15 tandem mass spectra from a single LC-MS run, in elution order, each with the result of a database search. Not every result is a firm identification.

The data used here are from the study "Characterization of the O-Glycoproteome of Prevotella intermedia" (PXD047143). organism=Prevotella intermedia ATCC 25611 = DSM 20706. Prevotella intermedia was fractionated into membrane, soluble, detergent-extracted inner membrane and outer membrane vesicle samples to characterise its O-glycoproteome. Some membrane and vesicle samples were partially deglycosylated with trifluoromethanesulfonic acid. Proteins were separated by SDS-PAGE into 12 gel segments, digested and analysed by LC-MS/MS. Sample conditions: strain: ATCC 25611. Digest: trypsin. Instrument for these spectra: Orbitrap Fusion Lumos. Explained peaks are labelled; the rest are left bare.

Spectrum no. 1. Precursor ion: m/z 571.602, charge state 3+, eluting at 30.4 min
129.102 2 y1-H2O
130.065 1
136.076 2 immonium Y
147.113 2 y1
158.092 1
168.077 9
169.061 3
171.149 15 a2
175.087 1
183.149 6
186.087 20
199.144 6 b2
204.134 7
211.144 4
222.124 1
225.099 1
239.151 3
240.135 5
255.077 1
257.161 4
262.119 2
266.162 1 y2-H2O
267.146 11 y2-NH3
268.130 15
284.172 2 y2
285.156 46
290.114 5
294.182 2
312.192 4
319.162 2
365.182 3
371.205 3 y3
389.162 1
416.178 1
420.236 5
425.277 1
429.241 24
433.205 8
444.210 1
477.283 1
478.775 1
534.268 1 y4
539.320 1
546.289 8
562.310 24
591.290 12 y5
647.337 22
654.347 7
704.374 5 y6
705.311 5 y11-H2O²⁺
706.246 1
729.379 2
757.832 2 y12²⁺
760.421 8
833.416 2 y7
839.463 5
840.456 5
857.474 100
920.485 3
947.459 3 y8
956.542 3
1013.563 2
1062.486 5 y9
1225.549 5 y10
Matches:
#1 VVSW(+15.99)YDNEIGYSHK [medium, 75%]

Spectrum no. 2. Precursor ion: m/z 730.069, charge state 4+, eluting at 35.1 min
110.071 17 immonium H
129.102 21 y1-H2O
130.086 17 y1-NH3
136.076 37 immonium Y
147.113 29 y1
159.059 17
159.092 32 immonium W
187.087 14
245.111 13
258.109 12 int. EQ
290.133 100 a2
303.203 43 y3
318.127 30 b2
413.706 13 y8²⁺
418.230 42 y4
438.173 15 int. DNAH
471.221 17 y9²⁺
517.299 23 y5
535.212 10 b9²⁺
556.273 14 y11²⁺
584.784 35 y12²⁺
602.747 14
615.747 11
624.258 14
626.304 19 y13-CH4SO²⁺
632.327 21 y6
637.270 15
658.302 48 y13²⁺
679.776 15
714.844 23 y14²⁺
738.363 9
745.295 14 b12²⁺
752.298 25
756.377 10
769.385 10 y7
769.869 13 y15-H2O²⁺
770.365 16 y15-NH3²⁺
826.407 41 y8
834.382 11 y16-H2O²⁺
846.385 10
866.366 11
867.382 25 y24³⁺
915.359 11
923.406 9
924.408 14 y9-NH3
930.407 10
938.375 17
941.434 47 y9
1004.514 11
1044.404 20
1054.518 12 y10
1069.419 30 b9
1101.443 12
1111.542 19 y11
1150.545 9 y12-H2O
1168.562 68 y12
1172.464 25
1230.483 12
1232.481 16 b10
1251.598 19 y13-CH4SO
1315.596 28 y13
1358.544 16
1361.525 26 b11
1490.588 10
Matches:
#1 MWDNAHAQDYEQIM(+15.99)GGIDGHDVN(+0.98)GVK [high, 99%]
Modifications: oxidation on M14 and deamidation on N23

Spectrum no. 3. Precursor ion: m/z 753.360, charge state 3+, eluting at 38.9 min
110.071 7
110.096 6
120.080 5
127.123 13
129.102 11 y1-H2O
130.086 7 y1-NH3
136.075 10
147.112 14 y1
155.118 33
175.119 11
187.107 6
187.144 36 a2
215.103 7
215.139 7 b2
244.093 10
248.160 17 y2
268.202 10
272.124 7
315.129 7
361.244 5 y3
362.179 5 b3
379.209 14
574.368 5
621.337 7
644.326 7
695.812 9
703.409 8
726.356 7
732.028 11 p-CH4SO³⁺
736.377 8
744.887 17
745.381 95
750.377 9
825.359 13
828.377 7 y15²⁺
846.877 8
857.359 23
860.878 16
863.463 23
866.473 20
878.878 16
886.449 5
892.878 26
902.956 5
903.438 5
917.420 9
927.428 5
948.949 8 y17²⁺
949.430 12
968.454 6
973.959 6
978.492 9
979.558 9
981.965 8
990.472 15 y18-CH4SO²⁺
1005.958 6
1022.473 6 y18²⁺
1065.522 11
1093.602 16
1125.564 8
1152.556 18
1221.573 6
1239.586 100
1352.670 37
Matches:
#1 TLM(+15.99)LQNATINSEDNNAILTK with a calcium ion in place of two protons (+37.947 Da) (unlocalised) [low, 40%]

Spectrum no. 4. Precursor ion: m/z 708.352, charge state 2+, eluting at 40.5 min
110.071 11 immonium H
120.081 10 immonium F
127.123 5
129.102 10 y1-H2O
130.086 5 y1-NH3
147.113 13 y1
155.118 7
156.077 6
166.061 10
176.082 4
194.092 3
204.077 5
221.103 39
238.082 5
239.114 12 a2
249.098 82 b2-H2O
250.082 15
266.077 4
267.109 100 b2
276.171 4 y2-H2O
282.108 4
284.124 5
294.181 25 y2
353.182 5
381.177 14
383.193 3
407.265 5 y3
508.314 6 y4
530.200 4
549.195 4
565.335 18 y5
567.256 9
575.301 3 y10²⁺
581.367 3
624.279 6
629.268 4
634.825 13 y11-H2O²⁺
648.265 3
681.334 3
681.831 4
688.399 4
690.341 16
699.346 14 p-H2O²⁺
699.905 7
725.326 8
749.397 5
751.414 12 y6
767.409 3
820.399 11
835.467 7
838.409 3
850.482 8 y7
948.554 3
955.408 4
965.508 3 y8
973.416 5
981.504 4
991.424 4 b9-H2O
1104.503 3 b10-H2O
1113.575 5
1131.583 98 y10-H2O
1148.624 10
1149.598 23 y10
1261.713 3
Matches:
#1 EHP(+15.99)ADVWGTIFK [medium, 70%]

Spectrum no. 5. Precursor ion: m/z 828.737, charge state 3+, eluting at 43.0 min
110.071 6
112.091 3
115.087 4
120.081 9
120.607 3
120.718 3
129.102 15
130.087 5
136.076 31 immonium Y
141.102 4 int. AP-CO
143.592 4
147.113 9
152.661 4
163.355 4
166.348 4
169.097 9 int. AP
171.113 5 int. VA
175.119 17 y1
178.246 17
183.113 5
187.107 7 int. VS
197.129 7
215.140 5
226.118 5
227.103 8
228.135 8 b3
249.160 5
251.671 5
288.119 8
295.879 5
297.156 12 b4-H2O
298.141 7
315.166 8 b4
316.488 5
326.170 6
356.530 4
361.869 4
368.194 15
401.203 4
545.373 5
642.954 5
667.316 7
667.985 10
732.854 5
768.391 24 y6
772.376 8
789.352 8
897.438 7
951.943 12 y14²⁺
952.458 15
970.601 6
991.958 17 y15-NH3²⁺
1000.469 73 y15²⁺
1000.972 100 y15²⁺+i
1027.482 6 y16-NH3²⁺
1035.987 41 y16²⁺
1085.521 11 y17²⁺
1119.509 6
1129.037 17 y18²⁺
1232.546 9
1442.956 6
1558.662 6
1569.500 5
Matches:
#1 AGVSVAPPTNW(+15.99)RWYDTVYTER [very low, 30%]
#2 AGVSVAPPTNWRW(+15.99)YDTVYTER [very low, 5%]

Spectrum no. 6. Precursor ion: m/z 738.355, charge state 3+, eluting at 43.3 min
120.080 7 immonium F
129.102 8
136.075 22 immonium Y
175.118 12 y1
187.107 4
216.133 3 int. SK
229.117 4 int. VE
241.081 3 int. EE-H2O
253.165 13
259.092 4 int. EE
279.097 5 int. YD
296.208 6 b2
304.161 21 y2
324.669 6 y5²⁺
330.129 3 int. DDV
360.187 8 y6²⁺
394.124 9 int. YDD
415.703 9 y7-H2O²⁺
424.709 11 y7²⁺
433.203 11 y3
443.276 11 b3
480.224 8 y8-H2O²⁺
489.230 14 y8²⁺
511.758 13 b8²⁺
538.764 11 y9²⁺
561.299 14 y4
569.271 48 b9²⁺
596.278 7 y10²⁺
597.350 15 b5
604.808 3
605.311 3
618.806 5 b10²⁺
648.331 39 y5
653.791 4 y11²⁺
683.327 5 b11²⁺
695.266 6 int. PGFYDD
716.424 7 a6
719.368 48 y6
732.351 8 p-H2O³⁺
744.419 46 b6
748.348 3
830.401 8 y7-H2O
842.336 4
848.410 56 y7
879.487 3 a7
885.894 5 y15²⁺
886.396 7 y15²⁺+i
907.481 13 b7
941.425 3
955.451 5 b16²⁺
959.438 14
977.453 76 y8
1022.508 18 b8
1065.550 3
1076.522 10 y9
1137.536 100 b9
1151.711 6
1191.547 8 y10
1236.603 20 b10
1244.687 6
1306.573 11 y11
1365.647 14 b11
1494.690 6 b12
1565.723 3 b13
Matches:
#1 (+26.02)-IRFPGFYDDVEEASKEER [medium, 75%]

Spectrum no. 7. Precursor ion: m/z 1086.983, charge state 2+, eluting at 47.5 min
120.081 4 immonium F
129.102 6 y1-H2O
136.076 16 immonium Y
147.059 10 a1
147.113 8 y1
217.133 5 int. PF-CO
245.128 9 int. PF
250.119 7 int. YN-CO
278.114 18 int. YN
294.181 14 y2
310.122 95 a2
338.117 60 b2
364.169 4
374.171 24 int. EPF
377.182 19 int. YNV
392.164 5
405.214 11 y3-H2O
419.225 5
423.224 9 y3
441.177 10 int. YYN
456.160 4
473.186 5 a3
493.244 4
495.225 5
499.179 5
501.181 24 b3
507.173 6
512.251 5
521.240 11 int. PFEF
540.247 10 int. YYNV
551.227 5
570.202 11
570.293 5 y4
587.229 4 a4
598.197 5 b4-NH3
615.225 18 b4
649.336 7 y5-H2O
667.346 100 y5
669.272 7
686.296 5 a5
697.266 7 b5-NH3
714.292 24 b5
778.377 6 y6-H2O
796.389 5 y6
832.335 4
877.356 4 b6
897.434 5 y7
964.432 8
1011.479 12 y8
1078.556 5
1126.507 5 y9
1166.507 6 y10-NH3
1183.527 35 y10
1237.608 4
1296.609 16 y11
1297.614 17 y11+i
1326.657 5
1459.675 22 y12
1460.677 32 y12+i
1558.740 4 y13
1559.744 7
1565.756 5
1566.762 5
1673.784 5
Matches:
#1 (+43.01)-MYYNVYIGDNTEPFEFK [medium, 80%]

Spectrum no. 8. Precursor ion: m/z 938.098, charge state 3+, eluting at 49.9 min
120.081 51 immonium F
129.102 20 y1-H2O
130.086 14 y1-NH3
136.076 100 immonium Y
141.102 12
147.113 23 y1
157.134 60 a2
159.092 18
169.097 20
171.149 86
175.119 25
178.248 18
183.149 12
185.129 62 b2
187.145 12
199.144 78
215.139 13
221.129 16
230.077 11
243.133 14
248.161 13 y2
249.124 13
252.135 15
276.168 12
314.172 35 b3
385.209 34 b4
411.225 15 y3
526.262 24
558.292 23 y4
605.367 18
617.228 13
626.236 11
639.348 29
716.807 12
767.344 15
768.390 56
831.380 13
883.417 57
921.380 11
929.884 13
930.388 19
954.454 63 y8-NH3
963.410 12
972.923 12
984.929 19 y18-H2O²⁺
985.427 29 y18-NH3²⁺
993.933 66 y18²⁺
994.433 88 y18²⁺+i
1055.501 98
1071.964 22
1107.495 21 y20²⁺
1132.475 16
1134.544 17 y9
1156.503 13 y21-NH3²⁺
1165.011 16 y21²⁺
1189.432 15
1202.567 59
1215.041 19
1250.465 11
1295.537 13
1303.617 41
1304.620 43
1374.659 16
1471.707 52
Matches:
#1 ALEAVDNIPAGGGDNFVYENGIFYTK with a calcium ion in place of two protons (+37.947 Da); the site is not settled [low, 40%]

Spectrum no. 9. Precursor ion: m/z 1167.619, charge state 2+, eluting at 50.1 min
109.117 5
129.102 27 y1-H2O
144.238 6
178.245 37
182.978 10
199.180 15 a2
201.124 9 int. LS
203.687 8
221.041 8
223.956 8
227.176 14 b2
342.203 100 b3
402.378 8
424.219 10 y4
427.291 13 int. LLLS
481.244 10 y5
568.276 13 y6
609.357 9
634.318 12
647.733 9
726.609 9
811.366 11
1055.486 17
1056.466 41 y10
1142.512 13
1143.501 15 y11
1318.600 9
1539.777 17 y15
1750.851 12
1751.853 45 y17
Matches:
#1 IIDIKPDGLLLSPFEN(+0.98)SGGYGK [medium, 75%]

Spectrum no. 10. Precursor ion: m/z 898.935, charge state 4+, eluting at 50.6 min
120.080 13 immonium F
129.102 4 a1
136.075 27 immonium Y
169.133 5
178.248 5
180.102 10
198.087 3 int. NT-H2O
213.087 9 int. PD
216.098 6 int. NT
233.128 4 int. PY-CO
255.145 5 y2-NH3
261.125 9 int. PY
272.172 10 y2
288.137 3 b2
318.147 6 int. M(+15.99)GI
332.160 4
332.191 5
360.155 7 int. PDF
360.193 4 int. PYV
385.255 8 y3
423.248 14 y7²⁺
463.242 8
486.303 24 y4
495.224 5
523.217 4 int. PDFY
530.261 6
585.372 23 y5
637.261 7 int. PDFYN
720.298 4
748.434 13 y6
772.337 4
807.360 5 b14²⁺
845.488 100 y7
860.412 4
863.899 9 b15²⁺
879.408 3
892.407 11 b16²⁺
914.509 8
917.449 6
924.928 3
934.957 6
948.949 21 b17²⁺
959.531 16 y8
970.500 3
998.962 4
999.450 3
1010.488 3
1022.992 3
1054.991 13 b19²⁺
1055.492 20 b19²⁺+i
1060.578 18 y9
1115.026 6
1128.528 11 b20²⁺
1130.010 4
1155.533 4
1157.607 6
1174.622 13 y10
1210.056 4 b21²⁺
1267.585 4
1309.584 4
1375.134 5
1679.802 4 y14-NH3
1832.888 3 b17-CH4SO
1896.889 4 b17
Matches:
#1 (+43.01)-LMGM(+15.99)GIFC(+57.02)HELGHALGLPDFYNTNPYVTLPR [low, 60%]
#2 (+43.01)-LM(+15.99)GMGIFC(+57.02)HELGHALGLPDFYNTNPYVTLPR [very low, 10%]

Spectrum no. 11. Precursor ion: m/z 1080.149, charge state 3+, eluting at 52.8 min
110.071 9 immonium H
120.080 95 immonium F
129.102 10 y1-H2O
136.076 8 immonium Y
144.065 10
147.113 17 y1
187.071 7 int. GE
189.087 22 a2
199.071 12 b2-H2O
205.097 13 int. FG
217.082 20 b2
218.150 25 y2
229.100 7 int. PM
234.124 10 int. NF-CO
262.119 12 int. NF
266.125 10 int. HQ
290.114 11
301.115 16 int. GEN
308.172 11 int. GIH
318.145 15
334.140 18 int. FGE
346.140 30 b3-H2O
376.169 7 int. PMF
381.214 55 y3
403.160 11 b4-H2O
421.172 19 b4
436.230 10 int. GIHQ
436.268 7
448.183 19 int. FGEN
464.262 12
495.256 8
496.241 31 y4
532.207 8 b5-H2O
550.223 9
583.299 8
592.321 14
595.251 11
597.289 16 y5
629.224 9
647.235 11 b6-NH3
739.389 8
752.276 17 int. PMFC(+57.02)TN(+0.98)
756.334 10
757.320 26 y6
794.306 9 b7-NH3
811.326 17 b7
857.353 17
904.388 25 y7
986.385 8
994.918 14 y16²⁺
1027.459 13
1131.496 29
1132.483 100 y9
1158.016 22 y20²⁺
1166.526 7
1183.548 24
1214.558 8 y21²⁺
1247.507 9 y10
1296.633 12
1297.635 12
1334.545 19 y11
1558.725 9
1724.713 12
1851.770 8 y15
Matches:
#1 DTFGENFIGVGIHQFNQSDPMFC(+57.02)TN(+0.98)YAK [high, 98%]
Modifications: carbamidomethylation on C23 and deamidation on N25

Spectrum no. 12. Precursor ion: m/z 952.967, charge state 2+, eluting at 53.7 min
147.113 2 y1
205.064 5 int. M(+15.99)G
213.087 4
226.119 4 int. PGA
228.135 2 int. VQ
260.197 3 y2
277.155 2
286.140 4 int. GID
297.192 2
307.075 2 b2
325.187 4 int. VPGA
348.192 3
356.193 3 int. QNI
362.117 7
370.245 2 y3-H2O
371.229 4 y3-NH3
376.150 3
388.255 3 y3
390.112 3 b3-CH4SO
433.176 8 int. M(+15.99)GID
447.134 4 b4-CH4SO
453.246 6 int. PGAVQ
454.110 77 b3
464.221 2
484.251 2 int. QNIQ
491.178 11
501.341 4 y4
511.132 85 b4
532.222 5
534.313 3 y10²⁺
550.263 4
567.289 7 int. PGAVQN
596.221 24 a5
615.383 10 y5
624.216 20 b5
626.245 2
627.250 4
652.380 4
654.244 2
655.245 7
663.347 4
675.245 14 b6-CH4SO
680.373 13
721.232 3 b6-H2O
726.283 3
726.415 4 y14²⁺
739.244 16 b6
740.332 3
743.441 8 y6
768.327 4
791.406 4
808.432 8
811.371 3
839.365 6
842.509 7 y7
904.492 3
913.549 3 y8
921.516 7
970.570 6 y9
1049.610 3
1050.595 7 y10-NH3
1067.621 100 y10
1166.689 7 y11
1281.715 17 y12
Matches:
#1 C(+39.99)YM(+15.99)GIDVPGAVQNIQLK [medium, 75%]

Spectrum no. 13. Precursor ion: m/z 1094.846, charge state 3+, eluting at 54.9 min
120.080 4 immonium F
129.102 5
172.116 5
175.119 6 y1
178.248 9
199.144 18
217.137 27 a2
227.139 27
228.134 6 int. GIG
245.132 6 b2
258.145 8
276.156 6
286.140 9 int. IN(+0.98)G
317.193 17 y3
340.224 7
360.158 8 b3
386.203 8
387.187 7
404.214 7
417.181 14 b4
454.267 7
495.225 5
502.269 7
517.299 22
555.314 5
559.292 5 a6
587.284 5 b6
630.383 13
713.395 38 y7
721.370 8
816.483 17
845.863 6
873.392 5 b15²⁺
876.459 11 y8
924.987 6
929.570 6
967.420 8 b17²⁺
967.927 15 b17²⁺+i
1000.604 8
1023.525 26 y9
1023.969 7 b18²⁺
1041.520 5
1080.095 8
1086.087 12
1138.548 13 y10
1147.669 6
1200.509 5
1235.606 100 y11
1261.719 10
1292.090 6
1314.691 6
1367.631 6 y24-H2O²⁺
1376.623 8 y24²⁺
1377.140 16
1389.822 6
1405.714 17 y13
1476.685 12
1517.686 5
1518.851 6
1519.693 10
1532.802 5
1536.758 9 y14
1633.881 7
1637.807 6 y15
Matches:
#1 MIN(+0.98)GIGLFC(+57.02)HEFSHTMGLPDFYPIADAAR as its M+1 isotope [fairly high, 90%]
Modifications: deamidation on N3 and carbamidomethylation on C9

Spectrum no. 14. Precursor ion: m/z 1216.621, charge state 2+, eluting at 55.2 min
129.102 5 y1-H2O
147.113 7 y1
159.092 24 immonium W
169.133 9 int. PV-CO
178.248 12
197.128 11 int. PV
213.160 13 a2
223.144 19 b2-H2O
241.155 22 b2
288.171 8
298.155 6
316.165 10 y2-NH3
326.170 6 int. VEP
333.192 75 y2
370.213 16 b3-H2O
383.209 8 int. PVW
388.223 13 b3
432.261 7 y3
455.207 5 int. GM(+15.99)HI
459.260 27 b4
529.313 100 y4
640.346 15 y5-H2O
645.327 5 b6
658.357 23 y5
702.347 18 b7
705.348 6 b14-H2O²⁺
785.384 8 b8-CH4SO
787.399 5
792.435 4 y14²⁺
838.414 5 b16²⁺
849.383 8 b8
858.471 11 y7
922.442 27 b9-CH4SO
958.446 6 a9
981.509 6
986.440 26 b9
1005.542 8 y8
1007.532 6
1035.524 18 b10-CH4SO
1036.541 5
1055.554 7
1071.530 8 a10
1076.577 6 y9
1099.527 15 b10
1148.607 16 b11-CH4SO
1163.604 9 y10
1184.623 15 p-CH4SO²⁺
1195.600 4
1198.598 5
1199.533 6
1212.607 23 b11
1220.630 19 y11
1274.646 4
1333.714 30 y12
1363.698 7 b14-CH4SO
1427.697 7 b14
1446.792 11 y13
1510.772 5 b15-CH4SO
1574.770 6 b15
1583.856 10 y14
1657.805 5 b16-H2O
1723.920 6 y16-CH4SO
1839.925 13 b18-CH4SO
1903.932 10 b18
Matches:
#1 (+26.02)-ITFAADGM(+15.99)HIIGSAFTVEPVWK [fairly high, 85%]
Modifications: an acetaldehyde adduct on the N-terminus and oxidation on M8

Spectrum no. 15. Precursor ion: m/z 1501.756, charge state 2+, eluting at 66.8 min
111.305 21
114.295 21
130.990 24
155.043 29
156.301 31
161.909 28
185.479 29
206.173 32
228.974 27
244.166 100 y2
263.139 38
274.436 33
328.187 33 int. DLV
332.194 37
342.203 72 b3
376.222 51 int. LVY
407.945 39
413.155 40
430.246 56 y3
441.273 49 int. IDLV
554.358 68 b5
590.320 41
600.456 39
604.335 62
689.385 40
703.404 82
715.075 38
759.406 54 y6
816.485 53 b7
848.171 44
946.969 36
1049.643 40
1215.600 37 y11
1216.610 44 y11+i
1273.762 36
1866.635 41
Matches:
#1 IIDLVYVVYAGYAQSMGGNLDTDIWPK as its M+1 isotope [fairly high, 90%]
Modifications: none